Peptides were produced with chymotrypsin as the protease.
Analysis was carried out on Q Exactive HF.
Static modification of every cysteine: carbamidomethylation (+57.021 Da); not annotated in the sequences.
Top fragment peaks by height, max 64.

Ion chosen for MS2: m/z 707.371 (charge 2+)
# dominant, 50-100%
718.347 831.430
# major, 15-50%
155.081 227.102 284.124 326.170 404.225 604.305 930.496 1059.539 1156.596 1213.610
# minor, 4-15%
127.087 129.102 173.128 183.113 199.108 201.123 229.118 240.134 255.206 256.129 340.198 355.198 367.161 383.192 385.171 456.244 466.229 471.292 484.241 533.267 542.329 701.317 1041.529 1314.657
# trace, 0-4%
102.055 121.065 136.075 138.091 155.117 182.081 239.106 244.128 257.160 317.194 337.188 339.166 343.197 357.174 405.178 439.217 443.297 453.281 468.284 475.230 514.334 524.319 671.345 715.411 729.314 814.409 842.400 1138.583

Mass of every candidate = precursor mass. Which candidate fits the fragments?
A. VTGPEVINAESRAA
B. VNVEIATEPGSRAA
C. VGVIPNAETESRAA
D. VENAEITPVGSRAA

A; VTGPEVINAESRAA.

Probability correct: 99%
What each peak is:
317.194 → y3
404.225 → y4
533.267 → y5
604.305 → y6
718.347 → y7
831.430 → y8
930.496 → y9
1059.539 → y10
1156.596 → y11
1213.610 → y12
1314.657 → y13
201.123 → b2
355.198 → b4
484.241 → b5
701.317 → y7-NH3
814.409 → y8-NH3
1041.529 → y10-H2O
1138.583 → y11-H2O
183.113 → b2-H2O
240.134 → b3-H2O
337.188 → b4-H2O
466.229 → b5-H2O
173.128 → a2
456.244 → a5
127.087 → internal-GP-CO
155.081 → internal-GP
199.108 → internal-PE-CO
227.102 → internal-PE
229.118 → internal-EV
256.129 → internal-TGP
284.124 → internal-GPE
326.170 → internal-PEV
383.192 → internal-GPEV
385.171 → internal-TGPE
102.055 → imm. E